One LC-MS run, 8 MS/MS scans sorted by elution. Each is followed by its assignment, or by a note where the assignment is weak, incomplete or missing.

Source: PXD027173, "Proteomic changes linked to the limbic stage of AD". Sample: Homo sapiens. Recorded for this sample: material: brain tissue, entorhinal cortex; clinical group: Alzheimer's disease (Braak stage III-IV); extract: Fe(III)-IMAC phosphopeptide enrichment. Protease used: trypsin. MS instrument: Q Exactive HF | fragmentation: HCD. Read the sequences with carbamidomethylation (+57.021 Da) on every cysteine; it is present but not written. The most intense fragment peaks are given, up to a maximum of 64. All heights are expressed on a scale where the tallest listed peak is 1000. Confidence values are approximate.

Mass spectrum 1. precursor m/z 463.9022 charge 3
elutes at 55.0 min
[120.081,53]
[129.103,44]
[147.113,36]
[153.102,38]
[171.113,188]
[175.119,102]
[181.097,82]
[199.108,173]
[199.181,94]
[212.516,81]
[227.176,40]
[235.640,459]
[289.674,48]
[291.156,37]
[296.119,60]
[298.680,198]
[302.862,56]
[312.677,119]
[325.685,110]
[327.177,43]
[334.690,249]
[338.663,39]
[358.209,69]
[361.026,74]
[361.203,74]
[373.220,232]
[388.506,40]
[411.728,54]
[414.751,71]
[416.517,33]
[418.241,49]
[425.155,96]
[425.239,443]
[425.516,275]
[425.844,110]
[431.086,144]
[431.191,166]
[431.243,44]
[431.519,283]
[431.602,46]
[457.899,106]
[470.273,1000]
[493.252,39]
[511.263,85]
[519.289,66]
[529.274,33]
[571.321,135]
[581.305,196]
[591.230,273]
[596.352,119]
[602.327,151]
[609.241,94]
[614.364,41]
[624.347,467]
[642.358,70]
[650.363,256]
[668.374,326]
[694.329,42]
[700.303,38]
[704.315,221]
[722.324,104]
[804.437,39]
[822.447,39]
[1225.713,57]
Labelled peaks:
175.119: y1 +R
373.220: y3 +PT
470.273: y4 +P
235.640: y4(2+)
571.321: y5 +T
668.374: y6 +P
334.690: y6(2+)
425.155: b3 +S(ph)RT
609.241: b5 +PS
722.324: b6 +L
650.363: y6-H2O
325.685: y6-H2O(2+)
327.177: b3-H3PO4
511.263: b5-H3PO4
591.230: b5-H2O
296.119: b5-H2O(2+)
624.347: b6-H3PO4
704.315: b6-H2O
312.677: b6-H3PO4(2+)
361.203: b7-H3PO4(2+)
822.447: b8-H3PO4
411.728: b8-H3PO4(2+)
694.329: a6
431.243: precursor-H3PO4(3+)
457.899: precursor-H2O(3+)
171.113: int(TP-CO)
181.097: int(TP-H2O)
199.108: int(TP)
Peptide call: S(ph)RTPSLPTPPTR (confidence 60%) or SRT(ph)PSLPTPPTR (confidence 35%)

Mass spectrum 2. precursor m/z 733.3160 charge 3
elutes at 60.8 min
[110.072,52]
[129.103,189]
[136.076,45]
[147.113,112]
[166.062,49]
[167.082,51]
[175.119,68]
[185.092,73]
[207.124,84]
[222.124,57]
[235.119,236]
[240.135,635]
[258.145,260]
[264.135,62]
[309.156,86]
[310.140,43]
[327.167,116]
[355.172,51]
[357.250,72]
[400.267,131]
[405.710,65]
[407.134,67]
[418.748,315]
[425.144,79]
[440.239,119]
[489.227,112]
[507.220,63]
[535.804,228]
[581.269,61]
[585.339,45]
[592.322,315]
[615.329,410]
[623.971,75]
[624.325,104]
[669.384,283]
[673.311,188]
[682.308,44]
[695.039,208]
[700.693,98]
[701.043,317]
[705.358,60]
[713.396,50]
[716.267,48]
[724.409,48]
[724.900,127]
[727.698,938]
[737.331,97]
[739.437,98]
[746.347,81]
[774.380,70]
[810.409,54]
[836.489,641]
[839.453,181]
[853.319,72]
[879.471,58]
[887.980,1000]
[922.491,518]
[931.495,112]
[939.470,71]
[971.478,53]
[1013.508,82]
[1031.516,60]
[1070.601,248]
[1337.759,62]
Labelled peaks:
175.119: y1 +R
400.267: y3 +PK
713.396: y6 +PTD
489.227: y8(2+) +PS(ph)
581.269: y10(2+) +PS
673.311: y12(2+) +PS
853.319: b8
879.471: y8-H3PO4
440.239: y8-H3PO4(2+)
624.325: y12-H3PO4(2+)
Peptide call: M(ox)GPSSS(ph)PIPSPSPS(ph)PTDPKR (confidence 55%) or M(ox)GPSS(ph)SPIPSPSPS(ph)PTDPKR (confidence 15%) or M(ox)GPS(ph)SSPIPSPSPS(ph)PTDPKR (confidence 15%)

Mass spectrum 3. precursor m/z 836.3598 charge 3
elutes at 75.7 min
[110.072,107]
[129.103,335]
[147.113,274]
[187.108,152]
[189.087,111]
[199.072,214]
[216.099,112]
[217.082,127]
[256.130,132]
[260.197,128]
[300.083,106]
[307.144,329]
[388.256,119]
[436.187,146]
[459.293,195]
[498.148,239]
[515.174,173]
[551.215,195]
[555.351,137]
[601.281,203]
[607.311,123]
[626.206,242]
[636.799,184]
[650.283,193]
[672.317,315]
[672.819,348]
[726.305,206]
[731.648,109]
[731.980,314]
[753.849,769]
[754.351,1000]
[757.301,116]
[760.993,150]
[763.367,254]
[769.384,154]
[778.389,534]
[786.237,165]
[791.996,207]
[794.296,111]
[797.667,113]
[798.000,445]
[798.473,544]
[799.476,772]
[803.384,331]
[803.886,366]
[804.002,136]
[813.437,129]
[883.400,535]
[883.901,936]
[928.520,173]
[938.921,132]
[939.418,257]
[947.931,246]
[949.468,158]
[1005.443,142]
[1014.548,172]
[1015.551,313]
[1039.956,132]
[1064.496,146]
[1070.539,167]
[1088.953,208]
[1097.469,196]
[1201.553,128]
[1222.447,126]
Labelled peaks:
147.113: y1 +K
1222.447: y10
555.351: b5
813.437: b7 +EE
1070.539: b9 +EQ
129.103: y1-H2O
Peptide call: KIAELEEEQSQGSTTNS(ph)DWM(ox)K (confidence 35%) or KIAELEEEQSQGSTT(ph)NSDWM(ox)K (confidence 25%) or KIAELEEEQSQGST(ph)TNSDWM(ox)K (confidence 20%) or KIAELEEEQSQGS(ph)TTNSDWM(ox)K (confidence 10%)

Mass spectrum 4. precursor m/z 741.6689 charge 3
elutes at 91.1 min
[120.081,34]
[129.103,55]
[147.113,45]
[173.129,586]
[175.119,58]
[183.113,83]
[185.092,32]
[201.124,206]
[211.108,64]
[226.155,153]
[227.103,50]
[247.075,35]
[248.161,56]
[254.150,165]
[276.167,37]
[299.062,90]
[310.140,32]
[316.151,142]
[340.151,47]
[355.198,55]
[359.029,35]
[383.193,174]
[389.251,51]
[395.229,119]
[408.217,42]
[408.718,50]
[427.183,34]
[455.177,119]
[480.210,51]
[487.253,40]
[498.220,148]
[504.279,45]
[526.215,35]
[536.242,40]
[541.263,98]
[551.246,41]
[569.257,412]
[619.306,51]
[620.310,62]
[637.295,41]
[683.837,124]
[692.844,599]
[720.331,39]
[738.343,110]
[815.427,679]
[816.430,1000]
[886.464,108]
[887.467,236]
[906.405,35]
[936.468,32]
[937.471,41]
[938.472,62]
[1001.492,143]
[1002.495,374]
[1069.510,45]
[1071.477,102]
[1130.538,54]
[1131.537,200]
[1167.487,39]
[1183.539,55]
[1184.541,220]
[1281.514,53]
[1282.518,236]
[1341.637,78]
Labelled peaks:
147.113: y1 +K
1071.477: y9
536.242: y9(2+)
637.295: b6
738.343: b7 +T
129.103: y1-H2O
226.155: y2-H2O
487.253: y9-H3PO4(2+)
720.331: b7-H2O
120.081: immonium F
Peptide call: HEGLAETPETSPESLSFS(ph)PK (confidence 25%) or HEGLAETPETSPESLS(ph)FSPK (confidence 20%) or HEGLAETPETSPES(ph)LSFSPK (confidence 10%) or another sequence or form (confidence 45%)

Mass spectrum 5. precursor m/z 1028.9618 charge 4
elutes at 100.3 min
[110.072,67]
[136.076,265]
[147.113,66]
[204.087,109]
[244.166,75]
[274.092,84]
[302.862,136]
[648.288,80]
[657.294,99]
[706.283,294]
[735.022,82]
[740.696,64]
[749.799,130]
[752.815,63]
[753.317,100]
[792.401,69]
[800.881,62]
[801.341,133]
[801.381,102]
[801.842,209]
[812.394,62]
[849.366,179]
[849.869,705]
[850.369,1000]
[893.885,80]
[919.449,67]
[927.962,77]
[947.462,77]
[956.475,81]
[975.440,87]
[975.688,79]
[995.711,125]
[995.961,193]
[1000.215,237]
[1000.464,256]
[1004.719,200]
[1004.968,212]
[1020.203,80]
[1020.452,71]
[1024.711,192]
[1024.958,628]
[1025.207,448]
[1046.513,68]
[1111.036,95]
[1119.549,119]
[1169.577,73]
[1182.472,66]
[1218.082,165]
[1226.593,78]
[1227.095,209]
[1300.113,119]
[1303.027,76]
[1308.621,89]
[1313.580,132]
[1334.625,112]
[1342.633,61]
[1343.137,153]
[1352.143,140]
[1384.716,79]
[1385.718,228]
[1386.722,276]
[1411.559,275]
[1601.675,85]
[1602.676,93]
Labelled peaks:
147.113: y1 +K
1411.559: y12
706.283: y12(2+)
749.799: y13(2+) +S
1119.549: b22(2+)
1226.593: b24(2+) +VD
1313.580: y12-H3PO4
657.294: y12-H3PO4(2+)
947.462: b19-NH3(2+)
1046.513: b21-NH3(2+)
1111.036: b22-NH3(2+)
1218.082: b24-NH3(2+)
1342.633: b26-H2O(2+)
1343.137: b26-NH3(2+)
1024.711: precursor-NH3(4+)
110.072: immonium H
136.076: immonium Y
1024.958: precursor-NH3(4+) M+1
1025.207: precursor-NH3(4+) M+2
1227.095: b24(2+) M+1
Peptide call: QSPDHPTVGAGVLHITENGPTEVDYSPSDMQDSSLS(ph)HK (confidence 20%) or QSPDHPTVGAGVLHITENGPTEVDYSPSDMQDSS(ph)LSHK (confidence 15%) or QSPDHPTVGAGVLHITENGPTEVDYSPSDMQDS(ph)SLSHK (confidence 15%) or QSPDHPTVGAGVLHITENGPTEVDYSPS(ph)DMQDSSLSHK (confidence 5%) or another sequence or form (confidence 45%)

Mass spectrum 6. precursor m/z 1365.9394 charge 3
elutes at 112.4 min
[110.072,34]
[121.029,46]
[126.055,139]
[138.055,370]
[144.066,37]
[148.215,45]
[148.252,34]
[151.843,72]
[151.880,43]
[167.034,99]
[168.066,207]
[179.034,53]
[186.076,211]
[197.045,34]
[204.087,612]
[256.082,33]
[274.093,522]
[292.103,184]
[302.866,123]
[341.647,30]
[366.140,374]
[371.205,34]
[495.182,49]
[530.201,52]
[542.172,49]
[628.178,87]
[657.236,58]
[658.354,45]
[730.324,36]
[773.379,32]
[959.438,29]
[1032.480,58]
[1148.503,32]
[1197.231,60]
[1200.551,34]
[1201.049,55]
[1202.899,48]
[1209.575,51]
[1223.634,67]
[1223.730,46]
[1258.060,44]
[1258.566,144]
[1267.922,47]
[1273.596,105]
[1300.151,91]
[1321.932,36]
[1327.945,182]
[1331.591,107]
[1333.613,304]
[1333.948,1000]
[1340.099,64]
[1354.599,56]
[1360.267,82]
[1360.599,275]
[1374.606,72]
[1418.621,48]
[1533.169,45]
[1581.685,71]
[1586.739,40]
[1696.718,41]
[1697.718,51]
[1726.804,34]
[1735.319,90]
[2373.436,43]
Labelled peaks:
371.205: y3 +SHK
658.354: y6 +SSL
773.379: y7 +D
1032.480: y9 +MQ
1331.591: y12 +PSD
1418.621: y13 +S
1581.685: y14 +Y
1696.718: y15 +D
628.178: b5
730.324: b14(2+)
1200.551: b23(2+)
1258.060: b24(2+) +D
530.201: b5-H3PO4
1374.606: b26-NH3(2+)
1360.267: precursor-NH3(3+)
110.072: immonium H
1201.049: b23(2+) M+1
1360.599: precursor-NH3(3+) M+1
1697.718: y15 M+1
Peptide call: (pyro)-QS(ph)PDHPTVGAGVLHITENGPTEVDYSPSDMQDSSLSHK (confidence 90%)

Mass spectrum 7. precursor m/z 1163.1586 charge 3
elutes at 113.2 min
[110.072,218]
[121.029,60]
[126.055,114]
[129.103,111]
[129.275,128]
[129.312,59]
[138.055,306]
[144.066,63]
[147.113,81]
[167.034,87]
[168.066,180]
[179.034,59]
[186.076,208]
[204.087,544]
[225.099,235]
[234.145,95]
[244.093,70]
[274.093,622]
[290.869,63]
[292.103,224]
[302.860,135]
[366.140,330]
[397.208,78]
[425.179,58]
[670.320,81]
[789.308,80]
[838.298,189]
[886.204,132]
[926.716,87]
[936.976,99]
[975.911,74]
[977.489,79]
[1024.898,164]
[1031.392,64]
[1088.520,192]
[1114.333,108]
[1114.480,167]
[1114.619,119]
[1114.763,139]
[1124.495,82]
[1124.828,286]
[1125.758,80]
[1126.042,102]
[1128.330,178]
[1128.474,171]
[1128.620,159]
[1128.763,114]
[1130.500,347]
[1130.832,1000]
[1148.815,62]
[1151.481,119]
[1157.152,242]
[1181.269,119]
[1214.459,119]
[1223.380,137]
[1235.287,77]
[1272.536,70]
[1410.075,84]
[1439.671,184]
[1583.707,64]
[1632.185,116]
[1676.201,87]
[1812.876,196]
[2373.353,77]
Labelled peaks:
147.113: y1 +K
234.145: y2 +S
397.208: y3 +Y
670.320: y5 +SW
1439.671: y12
1812.876: y15 +PYL
1088.520: y18(2+) +PEH
1632.185: y28(2+)
225.099: b2 +HS
425.179: b4 +AE
1031.392: b10
838.298: b15(2+)
1024.898: b18(2+) +PYL
129.103: y1-H2O
204.087: b4-H2O(2+)
1214.459: b12-H3PO4
789.308: b15-H3PO4(2+)
975.911: b18-H3PO4(2+)
1130.500: precursor-H3PO4(3+)
1157.152: precursor-H2O(3+)
110.072: immonium H
1130.832: precursor-H3PO4(3+) M+1
Peptide call: HSAESSTSEDNS(ph)PEHPYLPLVTDEDSWYSK (confidence 85%) or another sequence or form (confidence 15%)

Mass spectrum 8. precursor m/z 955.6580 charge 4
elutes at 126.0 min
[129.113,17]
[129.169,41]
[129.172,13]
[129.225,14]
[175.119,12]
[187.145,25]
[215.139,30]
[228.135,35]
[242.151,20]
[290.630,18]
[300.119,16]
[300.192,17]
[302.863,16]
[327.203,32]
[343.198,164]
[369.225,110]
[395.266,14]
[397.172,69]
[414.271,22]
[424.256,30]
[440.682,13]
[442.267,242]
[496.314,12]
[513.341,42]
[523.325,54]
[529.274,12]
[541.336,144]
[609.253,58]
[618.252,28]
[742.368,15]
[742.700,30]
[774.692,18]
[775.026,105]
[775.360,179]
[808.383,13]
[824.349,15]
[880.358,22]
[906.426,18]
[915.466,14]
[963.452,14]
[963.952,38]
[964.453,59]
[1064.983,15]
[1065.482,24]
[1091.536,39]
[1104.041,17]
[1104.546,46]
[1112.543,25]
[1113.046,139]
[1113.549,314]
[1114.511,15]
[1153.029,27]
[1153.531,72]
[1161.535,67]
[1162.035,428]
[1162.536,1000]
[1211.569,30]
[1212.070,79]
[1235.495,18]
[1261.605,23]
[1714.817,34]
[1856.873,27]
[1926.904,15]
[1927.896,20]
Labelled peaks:
175.119: y1 +R
529.274: y4 +PQE
880.358: y7 +PSS(ph)
440.682: y7(2+)
1235.495: y10 +PEE
618.252: y10(2+)
824.349: y14(2+)
775.360: y14-H3PO4(2+)
129.113: immonium R
Peptide call: ESQPS(ph)PPAQEAGYSTLAQSYPSDLPEEPSS(ph)PQER (confidence 30%) or ES(ph)QPSPPAQEAGYSTLAQSYPSDLPEEPSS(ph)PQER (confidence 10%) or ESQPS(ph)PPAQEAGYSTLAQSYPSDLPEEPS(ph)SPQER (confidence 5%) or ESQPSPPAQEAGYS(ph)TLAQSYPSDLPEEPSS(ph)PQER (confidence 5%) or another sequence or form (confidence 50%)